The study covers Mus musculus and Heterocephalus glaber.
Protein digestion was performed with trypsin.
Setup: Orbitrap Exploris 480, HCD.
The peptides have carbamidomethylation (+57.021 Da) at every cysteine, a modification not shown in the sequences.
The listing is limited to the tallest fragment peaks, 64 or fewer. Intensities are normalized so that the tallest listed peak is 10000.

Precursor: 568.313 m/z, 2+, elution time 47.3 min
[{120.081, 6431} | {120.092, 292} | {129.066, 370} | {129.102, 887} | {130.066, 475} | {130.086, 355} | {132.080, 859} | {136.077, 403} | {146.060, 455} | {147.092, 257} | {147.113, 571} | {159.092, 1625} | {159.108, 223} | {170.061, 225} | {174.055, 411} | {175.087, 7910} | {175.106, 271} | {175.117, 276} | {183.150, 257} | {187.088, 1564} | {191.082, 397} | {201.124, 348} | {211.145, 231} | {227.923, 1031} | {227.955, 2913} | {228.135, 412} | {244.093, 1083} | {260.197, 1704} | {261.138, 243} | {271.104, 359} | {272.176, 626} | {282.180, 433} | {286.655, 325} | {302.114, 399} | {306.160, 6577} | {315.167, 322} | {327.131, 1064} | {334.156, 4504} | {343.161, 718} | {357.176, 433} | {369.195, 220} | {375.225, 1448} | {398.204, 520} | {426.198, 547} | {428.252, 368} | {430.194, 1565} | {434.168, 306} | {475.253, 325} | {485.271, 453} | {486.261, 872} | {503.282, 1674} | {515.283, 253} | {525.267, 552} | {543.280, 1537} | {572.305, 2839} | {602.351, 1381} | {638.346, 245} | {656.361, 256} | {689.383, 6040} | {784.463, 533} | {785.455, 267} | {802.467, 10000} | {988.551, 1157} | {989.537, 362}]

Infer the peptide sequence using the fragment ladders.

The precursor sits at m/z 568.313 with charge 2+, so the neutral mass is 1134.611 Da.

y series from the C-terminal end, starting value H2O + H+ (19.018):
y1 147.113: +128.095 = K
y2 260.197: +113.084 = L/I
y3 375.225: +115.028 = D
y4 503.282: +128.057 = Q
y5 602.351: +99.069 = V
y6 689.383: +87.032 = S
y7 802.467: +113.084 = L/I
y8 988.551: +186.084 = W
Mass difference, last y ion to MH+: 147.07 = F

With a calculated mass of 1134.607 Da, FWLSVQDLK is the matched peptide. Note that the steps do not separate L from I.

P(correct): 0.99
Peak labels: Imm-F (120.08); y1-H2O (129.10); y1-NH3 (130.09); y1 (147.11); Imm-W (159.09); LS internal (201.12); VQ internal (228.14); QD internal (244.09); y2 (260.20); a2 (306.16); SVQ internal (315.17); b2 (334.16); VQD internal (343.16); QDL internal (357.18); y3 (375.23); LSVQ internal (428.25); SVQD internal (430.19); y4-H2O (485.27); y4-NH3 (486.26); y4 (503.28); y5 (602.35); y6 (689.38); y7-H2O (784.46); y7 (802.47); y8 (988.55)